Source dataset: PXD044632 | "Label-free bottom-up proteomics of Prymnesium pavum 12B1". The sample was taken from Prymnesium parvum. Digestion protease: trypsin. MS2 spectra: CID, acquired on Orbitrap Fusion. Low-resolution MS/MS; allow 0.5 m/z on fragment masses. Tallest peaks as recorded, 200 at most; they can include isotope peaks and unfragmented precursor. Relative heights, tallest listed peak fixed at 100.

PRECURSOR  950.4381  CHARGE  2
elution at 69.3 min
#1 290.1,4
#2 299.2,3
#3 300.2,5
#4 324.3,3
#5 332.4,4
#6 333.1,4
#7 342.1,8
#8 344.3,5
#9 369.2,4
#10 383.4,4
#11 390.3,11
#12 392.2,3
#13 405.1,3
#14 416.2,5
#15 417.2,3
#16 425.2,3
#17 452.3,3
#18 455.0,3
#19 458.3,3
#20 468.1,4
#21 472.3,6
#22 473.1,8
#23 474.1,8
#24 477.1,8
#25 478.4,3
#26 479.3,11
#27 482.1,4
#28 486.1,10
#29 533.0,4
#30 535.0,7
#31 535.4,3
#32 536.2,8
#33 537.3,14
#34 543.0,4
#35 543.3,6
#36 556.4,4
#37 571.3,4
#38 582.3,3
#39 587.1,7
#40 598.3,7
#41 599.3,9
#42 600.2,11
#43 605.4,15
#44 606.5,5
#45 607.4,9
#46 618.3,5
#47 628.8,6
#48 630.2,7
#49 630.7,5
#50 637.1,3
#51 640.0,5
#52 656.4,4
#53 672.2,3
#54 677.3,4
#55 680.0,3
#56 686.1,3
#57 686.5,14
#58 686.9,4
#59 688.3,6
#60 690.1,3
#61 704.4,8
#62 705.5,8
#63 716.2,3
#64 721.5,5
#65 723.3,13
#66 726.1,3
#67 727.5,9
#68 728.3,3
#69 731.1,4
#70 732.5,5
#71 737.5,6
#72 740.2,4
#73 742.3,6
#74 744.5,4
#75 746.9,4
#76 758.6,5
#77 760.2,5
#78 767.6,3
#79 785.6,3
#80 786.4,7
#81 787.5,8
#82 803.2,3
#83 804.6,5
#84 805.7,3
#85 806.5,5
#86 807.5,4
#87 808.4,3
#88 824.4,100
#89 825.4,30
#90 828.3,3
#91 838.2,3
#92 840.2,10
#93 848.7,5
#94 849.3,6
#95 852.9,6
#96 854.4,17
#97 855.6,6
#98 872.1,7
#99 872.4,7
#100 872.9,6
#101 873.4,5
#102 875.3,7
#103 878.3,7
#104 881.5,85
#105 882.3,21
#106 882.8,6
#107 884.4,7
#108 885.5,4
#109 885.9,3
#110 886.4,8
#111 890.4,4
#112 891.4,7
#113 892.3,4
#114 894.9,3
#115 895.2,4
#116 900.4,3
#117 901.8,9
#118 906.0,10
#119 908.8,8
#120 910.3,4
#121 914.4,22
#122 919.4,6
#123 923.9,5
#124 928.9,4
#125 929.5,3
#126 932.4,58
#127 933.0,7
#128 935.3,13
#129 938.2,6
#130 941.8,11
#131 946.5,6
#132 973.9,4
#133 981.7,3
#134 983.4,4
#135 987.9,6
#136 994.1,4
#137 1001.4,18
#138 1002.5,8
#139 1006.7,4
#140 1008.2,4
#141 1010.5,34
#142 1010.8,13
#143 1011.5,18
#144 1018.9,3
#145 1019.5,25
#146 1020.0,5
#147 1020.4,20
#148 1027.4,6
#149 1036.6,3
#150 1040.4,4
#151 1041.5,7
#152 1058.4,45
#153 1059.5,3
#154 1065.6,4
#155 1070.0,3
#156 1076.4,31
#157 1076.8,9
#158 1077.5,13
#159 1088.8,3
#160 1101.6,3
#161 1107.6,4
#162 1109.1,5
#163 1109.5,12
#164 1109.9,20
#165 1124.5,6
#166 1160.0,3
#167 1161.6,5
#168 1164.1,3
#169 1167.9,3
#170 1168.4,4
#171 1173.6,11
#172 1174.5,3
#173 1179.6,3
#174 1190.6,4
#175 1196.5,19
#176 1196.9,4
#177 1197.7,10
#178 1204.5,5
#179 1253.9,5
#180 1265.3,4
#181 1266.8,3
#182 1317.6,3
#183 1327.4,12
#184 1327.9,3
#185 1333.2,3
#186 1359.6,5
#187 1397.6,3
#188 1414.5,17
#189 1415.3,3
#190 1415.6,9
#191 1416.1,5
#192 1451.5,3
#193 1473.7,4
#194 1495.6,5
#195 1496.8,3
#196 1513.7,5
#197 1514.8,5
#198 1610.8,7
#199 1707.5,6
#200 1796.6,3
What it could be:
  GETVVSMSVEGPPPQDDR	99%
Theoretical neutral mass: 1898.8680 Da
Intensity explained: 34%
Cleavages seen: 12 of 17
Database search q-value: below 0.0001
Observed mass: 1898.862 Da
Order not fixed by the main ion series: G1-V4, P14-Q15, D17-R18
Peak assignments: {"290.1": "y2", "369.2": "b4-H2O", "405.1": "y3", "458.3": "a5", "486.1": "b5", "599.3": "y11++", "630.2": "y5", "704.4": "b7", "727.5": "y6", "728.3": "y6 isotope", "824.4": "y7", "825.4": "y7 isotope", "872.4": "b9-H2O", "881.5": "y8", "890.4": "b9", "1001.4": "b10-H2O", "1002.5": "b10-H2O isotope", "1010.5": "y9", "1019.5": "b10", "1058.4": "b11-H2O", "1059.5": "b11-H2O isotope", "1076.4": "b11", "1109.5": "y10", "1173.6": "b12", "1174.5": "b12 isotope", "1196.5": "y11", "1327.4": "y12", "1414.5": "y13", "1513.7": "y14", "1514.8": "y14 isotope", "1610.8": "b16"}